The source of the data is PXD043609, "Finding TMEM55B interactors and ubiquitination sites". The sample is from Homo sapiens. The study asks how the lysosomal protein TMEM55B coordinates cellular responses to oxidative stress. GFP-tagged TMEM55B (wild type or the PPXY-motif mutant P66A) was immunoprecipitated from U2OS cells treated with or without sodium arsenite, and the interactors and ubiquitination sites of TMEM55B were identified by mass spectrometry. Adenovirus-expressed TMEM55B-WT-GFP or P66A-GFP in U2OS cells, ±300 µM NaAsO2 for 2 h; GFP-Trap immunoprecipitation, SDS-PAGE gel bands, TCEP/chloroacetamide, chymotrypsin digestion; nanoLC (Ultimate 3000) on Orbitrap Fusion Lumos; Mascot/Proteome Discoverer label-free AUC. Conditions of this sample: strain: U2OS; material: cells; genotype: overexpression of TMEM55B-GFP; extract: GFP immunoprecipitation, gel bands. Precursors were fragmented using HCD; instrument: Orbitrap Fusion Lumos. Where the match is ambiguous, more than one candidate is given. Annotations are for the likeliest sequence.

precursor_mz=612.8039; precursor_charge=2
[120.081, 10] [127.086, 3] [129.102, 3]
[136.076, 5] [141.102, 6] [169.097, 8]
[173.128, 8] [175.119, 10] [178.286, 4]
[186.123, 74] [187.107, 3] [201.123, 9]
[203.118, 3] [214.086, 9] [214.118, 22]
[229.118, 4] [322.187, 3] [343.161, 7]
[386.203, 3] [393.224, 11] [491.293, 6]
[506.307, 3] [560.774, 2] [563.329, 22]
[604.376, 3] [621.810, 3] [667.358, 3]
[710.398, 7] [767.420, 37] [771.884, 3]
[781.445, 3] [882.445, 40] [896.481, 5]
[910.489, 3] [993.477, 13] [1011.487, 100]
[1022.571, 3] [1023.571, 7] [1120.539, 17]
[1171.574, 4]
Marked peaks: {"y1 +R": 175.119, "y2 +F": 322.187, "y3 +A": 393.224, "y4 +I": 506.307, "y5 +G": 563.329, "y6 +F": 710.398, "y7 +G": 767.420, "y8 +D": 882.445, "y9 +E": 1011.487, "b2 +NV": 214.118, "b3 +E": 343.161, "y9-H2O": 993.477, "a2": 186.123, "internal VE-CO": 201.123, "internal VE": 229.118, "immonium F": 120.081}
Proposed peptide: NVEDGFGIAFR
Match confidence: almost certain, 99%
Chemical formula: C55H81N15O17; Calculated monoisotopic mass: 1223.5935 Da; Error: -0.2 ppm; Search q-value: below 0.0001; Protein match: Zinc finger FYVE domain-containing protein 26 (ZFYVE26, Q68DK2); Neutral mass: 1223.593 Da; Residues the ladder does not order: N1-V2